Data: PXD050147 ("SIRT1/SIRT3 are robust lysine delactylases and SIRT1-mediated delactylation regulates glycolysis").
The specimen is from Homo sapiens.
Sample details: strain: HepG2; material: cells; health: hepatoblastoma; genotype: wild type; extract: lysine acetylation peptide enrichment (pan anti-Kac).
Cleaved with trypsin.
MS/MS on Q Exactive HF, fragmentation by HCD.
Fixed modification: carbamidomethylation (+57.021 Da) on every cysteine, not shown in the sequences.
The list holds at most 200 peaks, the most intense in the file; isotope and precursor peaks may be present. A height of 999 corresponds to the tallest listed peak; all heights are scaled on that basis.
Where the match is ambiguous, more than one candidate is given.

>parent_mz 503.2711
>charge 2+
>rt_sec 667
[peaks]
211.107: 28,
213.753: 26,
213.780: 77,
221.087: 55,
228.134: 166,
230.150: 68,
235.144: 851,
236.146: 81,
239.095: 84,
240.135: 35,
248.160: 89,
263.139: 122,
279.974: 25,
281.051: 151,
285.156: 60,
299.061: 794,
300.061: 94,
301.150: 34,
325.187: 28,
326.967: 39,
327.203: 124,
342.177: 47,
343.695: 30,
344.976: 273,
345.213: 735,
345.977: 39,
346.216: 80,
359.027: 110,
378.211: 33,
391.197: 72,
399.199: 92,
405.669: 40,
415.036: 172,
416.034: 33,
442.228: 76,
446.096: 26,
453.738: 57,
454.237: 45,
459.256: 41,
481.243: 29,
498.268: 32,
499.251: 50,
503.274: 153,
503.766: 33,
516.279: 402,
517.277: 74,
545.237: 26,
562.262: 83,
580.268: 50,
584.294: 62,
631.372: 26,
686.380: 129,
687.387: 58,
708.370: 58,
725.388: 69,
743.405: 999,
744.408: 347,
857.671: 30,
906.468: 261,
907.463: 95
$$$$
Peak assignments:
int GK(ac)	228.134
y2-H2O	230.150
a2	235.144
a2 isotope	236.146
y2	248.160
b2	263.139
int GK(ac)G	285.156
y3-H2O	327.203
int K(ac)GN	342.177
y6++	343.695
y3	345.213
y3 isotope	346.216
int YGK(ac)	391.197
int GK(ac)GN	399.199
y4-NH3	442.228
y8++	453.738
y8++ isotope	454.237
y4	459.256
y5-H2O	498.268
y5-NH3	499.251
precursor++	503.274
y5	516.279
y5 isotope	517.277
y6	686.380
y6 isotope	687.387
y7-H2O	725.388
y7	743.405
y7 isotope	744.408
y8	906.468
y8 isotope	907.463
Top candidate: VYGK(ac)GNPTK
Conf.: 99%
Elemental formula: C45H72N12O14; Cleavages seen: 7 of 8; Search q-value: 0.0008; Taxon: Homo sapiens; Order not fixed by the main ion series: T8-K9